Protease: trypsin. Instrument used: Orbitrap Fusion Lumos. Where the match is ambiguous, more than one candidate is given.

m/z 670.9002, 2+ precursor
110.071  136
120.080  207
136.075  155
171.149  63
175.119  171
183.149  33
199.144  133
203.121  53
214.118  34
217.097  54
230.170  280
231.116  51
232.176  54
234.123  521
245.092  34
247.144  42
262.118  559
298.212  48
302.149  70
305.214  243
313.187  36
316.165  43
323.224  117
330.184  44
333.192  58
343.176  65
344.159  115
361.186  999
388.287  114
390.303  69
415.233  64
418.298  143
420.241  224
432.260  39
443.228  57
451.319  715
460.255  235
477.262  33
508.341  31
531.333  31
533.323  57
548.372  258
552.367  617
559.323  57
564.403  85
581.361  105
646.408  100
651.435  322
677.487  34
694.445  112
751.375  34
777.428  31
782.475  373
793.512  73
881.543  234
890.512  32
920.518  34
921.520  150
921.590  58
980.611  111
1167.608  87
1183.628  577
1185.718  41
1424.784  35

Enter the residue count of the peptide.
Number of residues: 9.

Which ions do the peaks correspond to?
[(451.319, "y(1) +K[TMTpro]"), (552.367, "y(2) +T"), (651.435, "y(3) +V"), (782.475, "y(4) +M"), (881.543, "y(5) +V"), (980.611, "y(6) +V"), (262.118, "b(2) +NF"), (361.186, "b(3) +V"), (460.255, "b(4) +V"), (559.323, "b(5) +V"), (531.333, "y(7)-H2O²⁺"), (245.092, "b(2)-NH3"), (343.176, "b(3)-H2O"), (344.159, "b(3)-NH3"), (443.228, "b(4)-NH3"), (234.123, "a(2)"), (333.192, "a(3)"), (432.260, "a(4)"), (171.149, "int VV-CO"), (199.144, "int VV"), (203.121, "int VM-CO"), (231.116, "int VM"), (247.144, "int FV"), (298.212, "int VVV"), (330.184, "int VVM"), (120.080, "immonium F"), (305.214, "tag ion")]

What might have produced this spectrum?
NFVVVMVTK[TMTpro] - 99%

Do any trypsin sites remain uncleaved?
None were missed.

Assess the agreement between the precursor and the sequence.
That is an error of 0.0 ppm, since the calculated m/z is 670.9002.